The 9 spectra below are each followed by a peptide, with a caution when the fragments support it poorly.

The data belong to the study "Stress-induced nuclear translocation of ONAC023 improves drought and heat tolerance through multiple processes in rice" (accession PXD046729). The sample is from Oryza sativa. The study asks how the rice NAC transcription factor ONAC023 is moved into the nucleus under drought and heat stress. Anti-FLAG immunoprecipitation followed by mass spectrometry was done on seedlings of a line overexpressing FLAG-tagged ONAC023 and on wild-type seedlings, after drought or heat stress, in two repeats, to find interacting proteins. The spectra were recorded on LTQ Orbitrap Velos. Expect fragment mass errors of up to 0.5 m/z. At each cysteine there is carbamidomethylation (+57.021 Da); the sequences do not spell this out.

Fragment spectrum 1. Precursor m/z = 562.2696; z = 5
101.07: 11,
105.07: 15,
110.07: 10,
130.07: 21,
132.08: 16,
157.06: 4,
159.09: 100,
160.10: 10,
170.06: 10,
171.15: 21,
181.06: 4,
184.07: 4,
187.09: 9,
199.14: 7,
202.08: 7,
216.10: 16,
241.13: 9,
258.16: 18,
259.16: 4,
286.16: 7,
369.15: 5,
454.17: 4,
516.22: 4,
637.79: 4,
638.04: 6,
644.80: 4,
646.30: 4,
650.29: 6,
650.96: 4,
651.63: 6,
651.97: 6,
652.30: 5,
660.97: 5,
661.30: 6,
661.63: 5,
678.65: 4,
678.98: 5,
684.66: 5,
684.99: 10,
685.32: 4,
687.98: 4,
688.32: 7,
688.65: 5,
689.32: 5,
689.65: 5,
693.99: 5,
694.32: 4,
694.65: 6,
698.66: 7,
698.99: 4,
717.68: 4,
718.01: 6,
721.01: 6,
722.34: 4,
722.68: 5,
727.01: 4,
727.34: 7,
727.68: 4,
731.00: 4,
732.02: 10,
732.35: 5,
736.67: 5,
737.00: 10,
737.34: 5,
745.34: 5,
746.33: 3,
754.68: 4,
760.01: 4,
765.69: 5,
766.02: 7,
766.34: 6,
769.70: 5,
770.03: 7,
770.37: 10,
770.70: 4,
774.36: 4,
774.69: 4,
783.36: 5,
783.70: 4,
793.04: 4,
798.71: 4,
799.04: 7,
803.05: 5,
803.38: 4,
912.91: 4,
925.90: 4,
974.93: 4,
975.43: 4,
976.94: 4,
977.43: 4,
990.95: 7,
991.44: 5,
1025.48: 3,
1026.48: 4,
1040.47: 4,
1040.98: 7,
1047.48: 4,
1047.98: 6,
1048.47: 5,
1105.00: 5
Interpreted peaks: none made
Best candidate: no confident match

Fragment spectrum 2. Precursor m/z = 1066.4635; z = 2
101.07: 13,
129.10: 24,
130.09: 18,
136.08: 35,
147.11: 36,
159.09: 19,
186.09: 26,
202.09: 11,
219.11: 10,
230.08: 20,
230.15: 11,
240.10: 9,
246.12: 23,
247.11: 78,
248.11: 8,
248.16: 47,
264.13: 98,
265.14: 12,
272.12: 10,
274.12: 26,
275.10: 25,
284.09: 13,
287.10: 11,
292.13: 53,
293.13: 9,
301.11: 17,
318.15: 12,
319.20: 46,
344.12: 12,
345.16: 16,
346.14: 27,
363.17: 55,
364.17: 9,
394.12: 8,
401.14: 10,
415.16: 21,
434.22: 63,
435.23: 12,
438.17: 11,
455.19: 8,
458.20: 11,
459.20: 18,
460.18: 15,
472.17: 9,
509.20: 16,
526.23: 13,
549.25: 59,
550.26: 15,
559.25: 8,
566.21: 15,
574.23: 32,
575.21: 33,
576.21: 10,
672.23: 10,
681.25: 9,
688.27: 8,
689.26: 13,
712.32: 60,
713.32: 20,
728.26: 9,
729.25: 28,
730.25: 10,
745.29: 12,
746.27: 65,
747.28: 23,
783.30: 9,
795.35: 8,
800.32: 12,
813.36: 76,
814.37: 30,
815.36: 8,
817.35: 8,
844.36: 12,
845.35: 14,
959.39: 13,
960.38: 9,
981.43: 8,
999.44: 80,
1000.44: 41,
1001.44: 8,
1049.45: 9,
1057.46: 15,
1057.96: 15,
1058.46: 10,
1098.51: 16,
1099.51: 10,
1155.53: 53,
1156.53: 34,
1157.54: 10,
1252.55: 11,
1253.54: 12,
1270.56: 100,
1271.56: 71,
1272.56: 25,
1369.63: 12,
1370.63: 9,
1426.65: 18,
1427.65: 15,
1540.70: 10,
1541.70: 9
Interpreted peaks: none made
Best candidate: no reliable match

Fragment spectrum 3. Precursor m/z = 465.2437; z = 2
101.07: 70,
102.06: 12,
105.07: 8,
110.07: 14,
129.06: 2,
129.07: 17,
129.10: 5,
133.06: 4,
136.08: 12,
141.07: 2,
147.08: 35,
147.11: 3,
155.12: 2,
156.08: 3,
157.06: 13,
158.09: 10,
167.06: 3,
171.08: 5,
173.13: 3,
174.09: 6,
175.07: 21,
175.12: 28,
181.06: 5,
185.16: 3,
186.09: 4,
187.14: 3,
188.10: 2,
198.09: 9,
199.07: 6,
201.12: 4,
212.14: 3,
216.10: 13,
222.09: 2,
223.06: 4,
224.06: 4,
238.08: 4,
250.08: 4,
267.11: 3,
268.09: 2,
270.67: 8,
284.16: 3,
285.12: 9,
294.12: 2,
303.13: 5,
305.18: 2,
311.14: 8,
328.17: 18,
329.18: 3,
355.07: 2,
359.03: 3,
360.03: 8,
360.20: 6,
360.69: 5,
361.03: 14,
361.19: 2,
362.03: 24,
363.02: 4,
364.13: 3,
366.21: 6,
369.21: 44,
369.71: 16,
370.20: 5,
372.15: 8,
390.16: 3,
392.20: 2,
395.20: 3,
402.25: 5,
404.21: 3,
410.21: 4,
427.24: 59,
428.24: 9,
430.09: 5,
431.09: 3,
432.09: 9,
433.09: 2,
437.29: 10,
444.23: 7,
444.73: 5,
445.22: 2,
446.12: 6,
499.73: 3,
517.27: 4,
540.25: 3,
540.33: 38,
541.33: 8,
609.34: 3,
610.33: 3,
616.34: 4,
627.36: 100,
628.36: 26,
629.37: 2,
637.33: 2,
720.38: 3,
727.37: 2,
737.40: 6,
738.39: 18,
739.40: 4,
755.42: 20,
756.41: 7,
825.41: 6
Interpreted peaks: y1 +K (147.08), y2 +T[Phospho] (328.17), y3 +V (427.24), y4 +L (540.33), y4^2 (270.67), y5 +S (627.36), b2 +KS (216.10), b3 +S (303.13), b4 +S (390.16), y1-H2O (129.07), y2-NH3 (311.14), y3-NH3 (410.21), y5-H2O (609.34), y5-NH3 (610.33), y6-H3PO4 (616.34), b2-H2O (198.09), b3-H2O (285.12), b4-H2O (372.15), a1 (101.07), a7 (755.42), y3 M+1 (428.24), y4 M+1 (541.33), y5 M+1 (628.36)
Best candidate: KSSSLVT[Phospho]K
Estimated probability: 95%
Error: +10.5 ppm | Explained intensity: 50% | Order taken from the database: K1-S2

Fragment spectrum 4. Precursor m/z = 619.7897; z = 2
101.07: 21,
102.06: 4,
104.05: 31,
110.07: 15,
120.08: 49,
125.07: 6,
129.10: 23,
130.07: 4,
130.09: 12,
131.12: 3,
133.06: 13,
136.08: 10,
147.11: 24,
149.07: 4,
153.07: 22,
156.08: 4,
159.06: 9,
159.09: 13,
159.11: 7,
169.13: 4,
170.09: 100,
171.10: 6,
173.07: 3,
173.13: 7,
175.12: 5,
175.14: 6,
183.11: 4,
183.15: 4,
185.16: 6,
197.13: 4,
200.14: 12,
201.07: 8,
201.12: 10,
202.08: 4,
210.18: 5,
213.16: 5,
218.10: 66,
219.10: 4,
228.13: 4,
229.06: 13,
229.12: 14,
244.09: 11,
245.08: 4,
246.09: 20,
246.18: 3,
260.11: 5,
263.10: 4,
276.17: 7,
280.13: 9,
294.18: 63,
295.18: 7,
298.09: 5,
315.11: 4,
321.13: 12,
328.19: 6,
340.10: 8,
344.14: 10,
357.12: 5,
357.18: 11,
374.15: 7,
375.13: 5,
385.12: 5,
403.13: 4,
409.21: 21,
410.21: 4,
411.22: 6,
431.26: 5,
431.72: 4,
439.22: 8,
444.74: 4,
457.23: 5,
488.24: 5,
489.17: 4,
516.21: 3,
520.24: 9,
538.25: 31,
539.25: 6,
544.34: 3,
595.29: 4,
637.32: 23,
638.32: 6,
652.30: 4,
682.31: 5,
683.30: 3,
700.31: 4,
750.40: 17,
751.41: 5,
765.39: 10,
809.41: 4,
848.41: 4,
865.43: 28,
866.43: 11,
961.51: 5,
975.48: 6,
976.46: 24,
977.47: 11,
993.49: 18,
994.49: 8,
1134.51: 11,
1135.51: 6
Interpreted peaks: y1 +K (147.11), y2 +L (260.11), y4 +FM (538.25), y5 +V (637.32), y6 +L (750.40), y7 +D (865.43), b5 (700.31), y1-H2O (129.10), y3-NH3 (374.15), y4-H2O (520.24), y7-NH3 (848.41), y8-H2O (976.46), immonium M (104.05), immonium F (120.08), y4 M+1 (539.25), y5 M+1 (638.32), y6 M+1 (751.41), y7 M+1 (866.43)
Best candidate: Y[Phospho]Q[Deamidated]DLVFMLK picked at isotope +1
Estimated probability: 80%
Alternatives: Y[Phospho]QDLVFMLK picked at isotope +2, 10%
Either deamidation, or the instrument picked a heavier isotope.

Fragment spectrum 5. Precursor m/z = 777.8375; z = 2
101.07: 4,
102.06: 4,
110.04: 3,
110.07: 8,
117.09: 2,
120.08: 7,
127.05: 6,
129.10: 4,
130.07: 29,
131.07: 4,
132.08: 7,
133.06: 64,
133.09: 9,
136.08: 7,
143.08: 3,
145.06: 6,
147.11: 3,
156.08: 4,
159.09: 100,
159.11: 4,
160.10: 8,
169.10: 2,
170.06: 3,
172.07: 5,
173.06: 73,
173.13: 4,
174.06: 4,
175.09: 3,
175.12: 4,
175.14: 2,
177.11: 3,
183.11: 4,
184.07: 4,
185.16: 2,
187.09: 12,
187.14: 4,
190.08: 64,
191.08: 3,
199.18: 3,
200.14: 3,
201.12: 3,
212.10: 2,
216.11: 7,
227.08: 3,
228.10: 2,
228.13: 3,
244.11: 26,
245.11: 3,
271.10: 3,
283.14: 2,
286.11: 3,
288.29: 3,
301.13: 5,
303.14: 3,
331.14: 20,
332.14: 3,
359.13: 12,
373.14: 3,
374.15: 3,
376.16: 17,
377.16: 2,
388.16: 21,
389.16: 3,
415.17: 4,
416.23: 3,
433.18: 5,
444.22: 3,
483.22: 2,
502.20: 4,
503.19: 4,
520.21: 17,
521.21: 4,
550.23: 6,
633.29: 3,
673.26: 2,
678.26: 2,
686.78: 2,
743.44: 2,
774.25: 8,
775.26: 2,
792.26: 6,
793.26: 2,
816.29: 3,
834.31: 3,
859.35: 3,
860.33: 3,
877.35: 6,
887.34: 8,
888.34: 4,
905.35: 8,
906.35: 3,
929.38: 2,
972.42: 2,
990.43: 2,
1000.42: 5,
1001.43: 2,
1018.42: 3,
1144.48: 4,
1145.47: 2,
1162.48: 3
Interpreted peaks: none made
Best candidate: unknown

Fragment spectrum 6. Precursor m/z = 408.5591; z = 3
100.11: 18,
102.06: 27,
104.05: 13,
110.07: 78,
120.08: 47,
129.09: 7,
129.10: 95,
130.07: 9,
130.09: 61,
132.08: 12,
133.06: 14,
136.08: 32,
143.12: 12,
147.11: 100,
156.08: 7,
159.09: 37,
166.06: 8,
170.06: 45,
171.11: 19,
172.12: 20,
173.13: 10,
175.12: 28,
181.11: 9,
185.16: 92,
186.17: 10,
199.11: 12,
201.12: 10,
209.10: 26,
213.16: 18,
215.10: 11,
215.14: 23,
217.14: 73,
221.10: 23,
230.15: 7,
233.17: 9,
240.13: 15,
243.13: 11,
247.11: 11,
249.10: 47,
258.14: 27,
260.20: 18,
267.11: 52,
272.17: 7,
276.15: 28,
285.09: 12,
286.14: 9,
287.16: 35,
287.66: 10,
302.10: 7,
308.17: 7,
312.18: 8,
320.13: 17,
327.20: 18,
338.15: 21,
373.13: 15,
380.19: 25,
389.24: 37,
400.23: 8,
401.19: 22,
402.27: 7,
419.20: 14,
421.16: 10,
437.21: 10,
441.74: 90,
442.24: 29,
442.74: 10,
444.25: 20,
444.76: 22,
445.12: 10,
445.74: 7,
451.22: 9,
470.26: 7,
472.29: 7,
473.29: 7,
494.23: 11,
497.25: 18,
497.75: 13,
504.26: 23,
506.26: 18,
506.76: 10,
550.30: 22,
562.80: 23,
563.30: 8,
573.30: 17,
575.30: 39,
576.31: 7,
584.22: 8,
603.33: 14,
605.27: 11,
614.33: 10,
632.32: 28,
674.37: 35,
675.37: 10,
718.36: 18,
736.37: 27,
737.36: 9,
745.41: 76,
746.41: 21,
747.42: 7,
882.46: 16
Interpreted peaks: y1 +K (147.11), y2 +L (260.20), y3 +E (389.24), y4 +Y[Phospho] (632.32), y5 +L (745.41), y5^2 (373.13), y6 +H (882.46), y6^2 (441.74), y1-H2O (129.10), b4-H2O^2 (230.15), a2 (199.11), a3 (312.18), immonium H (110.07), y5 M+1 (746.41)
Best candidate: ILIHLY[Phospho]ELK picked at isotope +2
Estimated probability: 99%
Explained intensity: 27% | Order taken from the database: none

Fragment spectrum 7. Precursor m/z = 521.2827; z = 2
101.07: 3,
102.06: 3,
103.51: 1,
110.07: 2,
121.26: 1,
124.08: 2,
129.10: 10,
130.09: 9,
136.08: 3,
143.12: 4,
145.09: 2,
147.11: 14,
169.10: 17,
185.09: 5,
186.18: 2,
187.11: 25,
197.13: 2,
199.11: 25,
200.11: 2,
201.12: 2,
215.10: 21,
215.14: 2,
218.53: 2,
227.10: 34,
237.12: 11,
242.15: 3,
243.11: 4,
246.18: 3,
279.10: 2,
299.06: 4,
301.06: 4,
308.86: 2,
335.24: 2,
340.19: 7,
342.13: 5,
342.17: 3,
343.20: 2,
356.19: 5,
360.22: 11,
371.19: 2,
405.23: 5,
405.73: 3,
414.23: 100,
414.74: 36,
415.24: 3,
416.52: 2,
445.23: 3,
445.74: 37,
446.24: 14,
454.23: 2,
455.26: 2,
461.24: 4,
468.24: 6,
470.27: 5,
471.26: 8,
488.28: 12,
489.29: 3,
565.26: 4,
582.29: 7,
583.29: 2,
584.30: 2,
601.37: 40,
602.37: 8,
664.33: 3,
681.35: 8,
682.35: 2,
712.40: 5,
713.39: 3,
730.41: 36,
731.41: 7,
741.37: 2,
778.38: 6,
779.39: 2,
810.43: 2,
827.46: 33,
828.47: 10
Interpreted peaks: y1 +K (147.11), y2 +V (246.18), y4 +EI (488.28), y5 +I (601.37), y6 +E (730.41), b5 (681.35), y1-H2O (129.10), y3-NH3 (342.17), y4-H2O (470.27), y4-NH3 (471.26), y6-H2O (712.40), b4-H3PO4 (454.23), b5-NH3 (664.33), y4 M+1 (489.29), y5 M+1 (602.37), b5 M+1 (682.35), y6 M+1 (731.41)
Best candidate: T[Phospho]KEIEIVK picked at isotope +2
Estimated probability: 99%
Explained intensity: 25% | Order taken from the database: T1-K2

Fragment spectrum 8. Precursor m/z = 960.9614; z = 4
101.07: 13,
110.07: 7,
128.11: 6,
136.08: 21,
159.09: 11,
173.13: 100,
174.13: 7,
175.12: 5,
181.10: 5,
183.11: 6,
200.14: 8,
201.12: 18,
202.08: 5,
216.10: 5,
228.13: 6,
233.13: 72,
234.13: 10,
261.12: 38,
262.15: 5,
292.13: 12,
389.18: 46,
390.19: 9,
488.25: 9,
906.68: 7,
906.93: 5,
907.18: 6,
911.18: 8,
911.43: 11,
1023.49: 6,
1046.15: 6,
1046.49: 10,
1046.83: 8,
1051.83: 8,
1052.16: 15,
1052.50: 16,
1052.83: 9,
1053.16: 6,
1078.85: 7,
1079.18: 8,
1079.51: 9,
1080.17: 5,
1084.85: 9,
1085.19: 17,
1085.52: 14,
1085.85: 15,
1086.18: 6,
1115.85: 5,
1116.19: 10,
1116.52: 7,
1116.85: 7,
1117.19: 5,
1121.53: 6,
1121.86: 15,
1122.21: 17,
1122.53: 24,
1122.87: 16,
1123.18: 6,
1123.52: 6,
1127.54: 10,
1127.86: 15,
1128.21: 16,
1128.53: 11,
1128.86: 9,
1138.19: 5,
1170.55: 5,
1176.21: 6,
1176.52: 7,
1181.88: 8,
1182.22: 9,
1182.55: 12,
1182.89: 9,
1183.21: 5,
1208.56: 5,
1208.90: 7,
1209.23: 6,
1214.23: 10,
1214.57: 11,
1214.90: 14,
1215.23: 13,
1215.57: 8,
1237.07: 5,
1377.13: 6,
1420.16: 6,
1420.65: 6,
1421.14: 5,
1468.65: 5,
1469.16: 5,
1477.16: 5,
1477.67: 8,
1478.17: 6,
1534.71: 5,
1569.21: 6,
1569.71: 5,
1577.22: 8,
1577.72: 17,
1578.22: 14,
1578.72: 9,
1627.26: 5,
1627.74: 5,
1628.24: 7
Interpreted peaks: none made
Best candidate: unassigned

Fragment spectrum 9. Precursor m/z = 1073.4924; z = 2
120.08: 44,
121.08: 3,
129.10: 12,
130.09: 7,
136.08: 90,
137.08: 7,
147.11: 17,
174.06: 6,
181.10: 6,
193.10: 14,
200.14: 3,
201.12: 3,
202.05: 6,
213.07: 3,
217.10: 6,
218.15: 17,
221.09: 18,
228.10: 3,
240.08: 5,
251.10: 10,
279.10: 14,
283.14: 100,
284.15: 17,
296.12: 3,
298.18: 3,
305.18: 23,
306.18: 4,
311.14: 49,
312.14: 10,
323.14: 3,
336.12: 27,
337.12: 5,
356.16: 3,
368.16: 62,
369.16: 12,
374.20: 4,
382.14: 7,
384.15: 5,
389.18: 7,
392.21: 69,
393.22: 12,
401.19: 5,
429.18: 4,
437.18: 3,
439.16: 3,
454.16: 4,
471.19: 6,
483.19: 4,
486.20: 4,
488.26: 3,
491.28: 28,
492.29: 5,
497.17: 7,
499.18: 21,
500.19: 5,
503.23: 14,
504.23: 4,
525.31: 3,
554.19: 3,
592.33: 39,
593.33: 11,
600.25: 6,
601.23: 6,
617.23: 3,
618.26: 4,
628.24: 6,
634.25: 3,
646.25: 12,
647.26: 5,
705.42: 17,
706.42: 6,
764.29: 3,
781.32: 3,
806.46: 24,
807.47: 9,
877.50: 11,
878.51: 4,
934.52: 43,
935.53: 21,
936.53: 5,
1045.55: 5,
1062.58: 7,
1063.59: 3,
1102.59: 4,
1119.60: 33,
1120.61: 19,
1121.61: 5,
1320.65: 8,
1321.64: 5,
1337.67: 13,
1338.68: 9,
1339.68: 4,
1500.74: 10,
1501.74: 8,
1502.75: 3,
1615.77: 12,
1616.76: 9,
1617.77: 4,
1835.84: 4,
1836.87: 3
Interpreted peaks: none made
Best candidate: no confident match